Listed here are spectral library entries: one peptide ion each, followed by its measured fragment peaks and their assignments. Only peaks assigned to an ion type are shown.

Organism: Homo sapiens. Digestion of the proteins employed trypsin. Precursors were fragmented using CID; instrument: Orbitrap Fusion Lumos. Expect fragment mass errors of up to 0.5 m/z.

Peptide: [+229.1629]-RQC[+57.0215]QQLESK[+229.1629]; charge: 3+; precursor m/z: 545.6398
337.6 : 10 (b3++); 376.3 : 28 (y1+); 463.3 : 83 (y2+); 464.2 : 17 (y2+ isotope); 465.8 : 65 (b5++); 497.3 : 12 (b2-NH3+)
522.3 : 41 (b6++); 539.9 : 100 (p-H2O+++); 586.9 : 66 (b7++); 592.4 : 76 (y3+); 593.5 : 16 (y3+ isotope); 630.4 : 9 (b8++)
657.4 : 16 (b3-NH3+); 705.4 : 43 (y4+); 785.4 : 8 (b4-NH3+); 816.5 : 8 (y5-NH3+); 833.6 : 8 (y5+)
Reliability: 99%

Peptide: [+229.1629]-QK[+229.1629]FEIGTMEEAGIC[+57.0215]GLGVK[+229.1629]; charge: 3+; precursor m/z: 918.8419
376.3 : 21 (y1+); 532.4 : 58 (y3+); 533.4 : 10 (y3+ isotope); 631.9 : 16 (b7++); 645.5 : 13 (y4+); 702.4 : 41 (y5+)
703.5 : 24 (y5+ isotope); 762.1 : 46 (b9++); 826.7 : 52 (b10++); 861.8 : 44 (b11++); 862.5 : 100 (y6+ or b3+); 890.6 : 81 (b12++)
947.2 : 66 (y16++ or b13++); 1027.2 : 90 (b14++); 1032.6 : 37 (y8+); 1033.7 : 13 (y8+ isotope); 1055.5 : 16 (b15++); 1112.3 : 53 (b16++)
1140.7 : 28 (b17++); 1190.3 : 52 (b18++); 1232.7 : 13 (y10+)
Reliability: 99%

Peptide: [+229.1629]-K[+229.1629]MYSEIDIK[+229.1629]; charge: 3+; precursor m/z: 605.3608
376.3 : 16 (y1+); 377.3 : 2 (y1+ isotope); 441.2 : 12 (b3++); 484.8 : 9 (b4++); 489.4 : 50 (y2+); 490.3 : 6 (y2+ isotope)
599.4 : 14 (p-H2O+++); 614.3 : 2 (y8++); 663.5 : 100 (b7++); 717.5 : 17 (y4+); 718.5 : 4 (b2+); 720.0 : 15 (b8++)
846.5 : 6 (y5+); 881.5 : 2 (b3+); 933.6 : 10 (y6+); 1096.6 : 3 (y7+); 1097.6 : 3 (b5+); 1227.7 : 2 (y8+)
1325.7 : 2 (b7+)
Reliability: 99%

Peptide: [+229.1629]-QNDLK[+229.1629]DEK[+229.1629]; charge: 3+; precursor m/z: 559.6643
376.3 : 5 (y1+); 472.3 : 2 (b2+); 489.4 : 7 (y4++); 505.3 : 23 (y2+); 506.3 : 2 (y2+ isotope); 529.5 : 6 (b5++)
546.0 : 100 (y5++); 553.9 : 24 (p-H2O+++); 586.7 : 46 (b6++); 587.3 : 61 (b3+); 588.3 : 7 (b3+ isotope); 620.2 : 6 (y3+)
651.5 : 10 (b7++ or y7-H2O++); 660.5 : 24 (y7++); 700.4 : 2 (b4+)
Reliability: 99%

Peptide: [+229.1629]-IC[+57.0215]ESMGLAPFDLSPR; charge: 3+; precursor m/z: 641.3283
272.2 : 7 (y2+); 359.2 : 10 (y3+); 416.2 : 41 (y7++); 451.8 : 13 (y8++); 454.3 : 10 (y4-H2O+ or b6++); 472.4 : 6 (y4+)
510.7 : 59 (b7++); 537.1 : 21 (y10++); 546.4 : 82 (b8++); 782.4 : 29 (b12++); 826.0 : 8 (b13++); 831.4 : 100 (y7+)
850.5 : 10 (b5+); 902.5 : 11 (y8+); 907.4 : 27 (b6+); 908.4 : 7 (b6+ isotope); 1020.5 : 7 (b7+); 1073.6 : 8 (b8-H2O+)
1091.6 : 25 (b8+)
Reliability: 99%